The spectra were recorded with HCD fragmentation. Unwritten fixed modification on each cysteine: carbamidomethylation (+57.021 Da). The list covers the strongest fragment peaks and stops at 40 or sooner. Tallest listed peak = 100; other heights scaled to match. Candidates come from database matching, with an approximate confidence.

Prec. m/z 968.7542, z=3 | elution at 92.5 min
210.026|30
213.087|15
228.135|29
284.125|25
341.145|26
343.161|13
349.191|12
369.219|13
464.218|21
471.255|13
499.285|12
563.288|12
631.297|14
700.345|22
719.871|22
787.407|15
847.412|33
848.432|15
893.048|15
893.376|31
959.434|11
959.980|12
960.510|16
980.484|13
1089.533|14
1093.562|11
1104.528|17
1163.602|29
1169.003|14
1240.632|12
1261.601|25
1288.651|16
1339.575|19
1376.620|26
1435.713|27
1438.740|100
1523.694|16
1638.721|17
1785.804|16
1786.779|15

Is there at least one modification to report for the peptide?
No reportable modification.

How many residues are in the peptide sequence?
Length: 25 residues.

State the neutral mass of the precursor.
Taking the proton mass 1.00728 off the m/z and then multiplying by 3 gives 2903.241 Da.

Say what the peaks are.
349.191 (y(3)); 464.218 (y(4)); 563.288 (y(5)); 700.345 (y(6)); 847.412 (y(7)); 960.510 (y(8)); 1089.533 (y(9)); 1261.601 (y(11)); 631.297 (y(11)^2); 1376.620 (y(12)); 1523.694 (y(13)); 1638.721 (y(14)); 1785.804 (y(15)); 893.376 (y(15)^2); 1169.003 (y(20)^2); 893.048 (y(23)^3); 228.135 (b(2)); 341.145 (internal PDQ)

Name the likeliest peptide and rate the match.
LNPDQSGEFMFDFDGDEIFHVDMAK (99%)